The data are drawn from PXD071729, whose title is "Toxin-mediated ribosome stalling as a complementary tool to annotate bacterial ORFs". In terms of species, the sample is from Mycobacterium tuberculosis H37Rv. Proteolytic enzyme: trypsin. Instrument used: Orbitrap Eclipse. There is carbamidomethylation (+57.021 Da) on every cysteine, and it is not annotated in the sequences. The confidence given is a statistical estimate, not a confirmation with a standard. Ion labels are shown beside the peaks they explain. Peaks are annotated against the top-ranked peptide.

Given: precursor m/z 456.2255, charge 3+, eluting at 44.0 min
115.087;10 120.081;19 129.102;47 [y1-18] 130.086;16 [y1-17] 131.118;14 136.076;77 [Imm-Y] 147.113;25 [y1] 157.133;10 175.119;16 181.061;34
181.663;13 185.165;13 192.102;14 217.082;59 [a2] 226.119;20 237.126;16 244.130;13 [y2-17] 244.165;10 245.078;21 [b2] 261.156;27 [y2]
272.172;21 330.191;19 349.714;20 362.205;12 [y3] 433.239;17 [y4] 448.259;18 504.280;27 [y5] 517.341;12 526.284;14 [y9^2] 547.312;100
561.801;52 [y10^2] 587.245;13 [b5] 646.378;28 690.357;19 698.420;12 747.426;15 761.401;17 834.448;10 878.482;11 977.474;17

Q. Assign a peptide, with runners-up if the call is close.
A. DEADRLYAATNK
Chance of being right: 0.99

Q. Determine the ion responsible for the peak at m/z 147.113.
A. The peak at m/z 147.113 is the ion y1, which here means the last residue (K), charge 1+.

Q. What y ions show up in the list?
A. y1, y2, y3, y4, y5, y9 and y10.

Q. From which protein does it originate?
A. Probable transcriptional regulatory protein (Probably TetR-family) (Rv3295, P96900), residues 66 to 77.